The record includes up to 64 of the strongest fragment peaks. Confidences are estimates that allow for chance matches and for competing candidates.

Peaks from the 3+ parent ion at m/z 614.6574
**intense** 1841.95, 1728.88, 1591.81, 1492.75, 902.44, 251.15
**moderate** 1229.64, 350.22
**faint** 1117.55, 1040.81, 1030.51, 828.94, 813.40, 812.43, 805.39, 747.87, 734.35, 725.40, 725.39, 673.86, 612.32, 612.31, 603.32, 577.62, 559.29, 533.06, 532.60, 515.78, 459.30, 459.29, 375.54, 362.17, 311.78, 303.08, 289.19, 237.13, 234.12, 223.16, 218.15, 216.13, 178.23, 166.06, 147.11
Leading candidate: LHVFDISKPAC[Carbamidomethyl]DGLAAK, probability 99%
Modifications: carbamidomethylation on C11 | Formula: C82H132N22O24S | Error: -0.1 ppm | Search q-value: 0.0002 | Precursor neutral mass: 1840.950 Da
Explained peaks: 147.11 y(1), 218.15 y(2), 289.19 y(3), 459.29 y(5), 734.35 y(7), 805.39 y(8), 902.44 y(9), 515.78 y(10) 2+, 1117.55 y(11), 559.29 y(11) 2+, 1492.75 y(14), 1591.81 y(15), 1728.88 y(16), 251.15 b(2), 350.22 b(3), 612.32 b(5), 725.40 b(6), 812.43 b(7), 223.16 a(2), 216.13 internal-SK, 362.17 internal-VFD

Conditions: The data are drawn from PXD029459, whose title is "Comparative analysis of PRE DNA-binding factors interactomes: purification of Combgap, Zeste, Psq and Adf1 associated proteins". The sample originates from Drosophila melanogaster. Experimental condition: strain: S2 cells; material: nuclear extract; extract: immunoprecipitation eluate. The protein sample was treated with trypsin for digestion. Spectrometer: Orbitrap Fusion Lumos.